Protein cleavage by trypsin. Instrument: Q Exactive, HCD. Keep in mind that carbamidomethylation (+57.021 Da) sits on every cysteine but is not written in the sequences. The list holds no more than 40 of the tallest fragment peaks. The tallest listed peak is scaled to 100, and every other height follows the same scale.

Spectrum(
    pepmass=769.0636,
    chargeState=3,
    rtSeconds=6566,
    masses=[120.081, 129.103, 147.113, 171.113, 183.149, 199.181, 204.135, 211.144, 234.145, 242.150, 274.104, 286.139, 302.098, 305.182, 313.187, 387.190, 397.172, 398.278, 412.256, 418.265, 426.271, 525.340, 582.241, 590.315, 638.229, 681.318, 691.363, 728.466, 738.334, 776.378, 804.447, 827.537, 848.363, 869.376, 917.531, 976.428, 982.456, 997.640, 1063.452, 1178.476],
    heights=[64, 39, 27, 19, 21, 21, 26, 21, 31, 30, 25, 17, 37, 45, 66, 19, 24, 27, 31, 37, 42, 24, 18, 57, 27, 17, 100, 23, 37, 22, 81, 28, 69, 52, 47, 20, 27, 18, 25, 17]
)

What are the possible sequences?
AAIGIVCMSPSETAIITGDIASK (0.99)

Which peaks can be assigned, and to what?
y1-H2O	129.103
y1	147.113
int IG	171.113
y2	234.145
int AIG	242.150
int TGD	274.104
int GDI	286.139
y3	305.182
b4	313.187
int ITGD	387.190
a5	398.278
y4	418.265
b5	426.271
b6	525.340
y6	590.315
y7	691.363
y8	804.447
y9	917.531

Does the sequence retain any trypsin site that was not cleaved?
No missed sites.

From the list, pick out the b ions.
b4, b5 and b6.

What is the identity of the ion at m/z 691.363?
That peak, m/z 691.363, is y7: the last 7 residues (TGDIASK), charge 1+.